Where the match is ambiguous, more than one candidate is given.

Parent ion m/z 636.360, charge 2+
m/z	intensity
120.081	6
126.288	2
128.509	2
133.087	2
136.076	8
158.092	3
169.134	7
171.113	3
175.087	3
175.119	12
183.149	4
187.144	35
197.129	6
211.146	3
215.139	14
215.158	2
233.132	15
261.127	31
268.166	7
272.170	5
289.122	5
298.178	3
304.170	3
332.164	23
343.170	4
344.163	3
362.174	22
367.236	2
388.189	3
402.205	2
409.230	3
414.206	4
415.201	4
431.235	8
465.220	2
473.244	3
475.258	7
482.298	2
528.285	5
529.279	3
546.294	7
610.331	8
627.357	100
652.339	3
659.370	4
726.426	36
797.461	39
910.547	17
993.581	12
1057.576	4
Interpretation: TIM(ox)LAVPVANAR [high]
Modifications: oxidation on M3; Formula: C55H98N16O16S; Theoretical neutral mass: 1270.7067 Da; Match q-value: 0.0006; Source protein: RNA helicase (PTSG_10952, F2US99); Protein positions: 1486-1497; Taxon: Salpingoeca rosetta; Measured neutral mass: 1270.705 Da
Ions assigned: 175.12: y1, 431.24: y4, 627.36: y6, 726.43: y7, 797.46: y8, 910.55: y9, 1057.58: y10, 215.14: b2, 362.17: b3, 475.26: b4, 546.29: b5, 158.09: y1-NH3, 343.17: y3-NH3, 414.21: y4-NH3, 610.33: y6-NH3, 993.58: y10-CH4SO, 197.13: b2-H2O, 298.18: b3-CH4SO, 344.16: b3-H2O, 482.30: b5-CH4SO, 528.29: b5-H2O, 187.14: a2, 171.11: int AV, 233.13: int IM(ox)-CO, 261.13: int IM(ox), 268.17: int AVP, 332.16: int M(ox)LA, 367.24: int AVPV

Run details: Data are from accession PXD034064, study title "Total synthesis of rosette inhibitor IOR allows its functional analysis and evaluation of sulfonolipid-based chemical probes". Protein cleavage by trypsin.